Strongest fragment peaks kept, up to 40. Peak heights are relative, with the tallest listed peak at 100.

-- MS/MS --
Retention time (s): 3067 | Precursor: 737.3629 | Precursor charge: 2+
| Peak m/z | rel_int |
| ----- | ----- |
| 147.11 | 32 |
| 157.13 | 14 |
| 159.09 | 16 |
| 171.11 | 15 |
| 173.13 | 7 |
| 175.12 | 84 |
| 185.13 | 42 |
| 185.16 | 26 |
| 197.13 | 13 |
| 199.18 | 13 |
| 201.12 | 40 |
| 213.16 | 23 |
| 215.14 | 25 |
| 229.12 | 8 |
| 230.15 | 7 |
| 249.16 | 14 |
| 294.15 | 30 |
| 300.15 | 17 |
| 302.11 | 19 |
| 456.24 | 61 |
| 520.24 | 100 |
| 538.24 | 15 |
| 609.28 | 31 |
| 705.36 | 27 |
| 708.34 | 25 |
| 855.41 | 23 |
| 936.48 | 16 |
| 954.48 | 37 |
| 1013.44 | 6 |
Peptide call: WDVHAVFVPEM[Oxidation]K
Estimated confidence: near certain
Chemical formula: C69H100N16O18S
Calculated monoisotopic mass: 1472.7122 Da
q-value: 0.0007
Assigned peaks: y1 147.11; y2 294.15; y4 520.24; y8 936.48; b2 302.11; b4 538.24; b5 609.28; b6 708.34; b7 855.41; b8 954.48; y2-CH4SO 230.15; y4-CH4SO 456.24; parent-CH4SO++ 705.36; int. AV 171.11; int. VP 197.13; imm W 159.09

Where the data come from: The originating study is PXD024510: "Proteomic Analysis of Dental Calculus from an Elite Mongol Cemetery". Shotgun palaeoproteomics of ancient human dental calculus from Mongol-era elite individuals in permafrost burials was used to detect dietary proteins, especially milk proteins from yak, horse, cattle and sheep/goat. Calculus from 11 adult individuals was analysed, one run per individual, with no experimental groups. Sample details: organism: Homo sapiens; material: dental calculus (archaeological); extract: SP3 protein extraction, trypsin digest. The protease used was trypsin.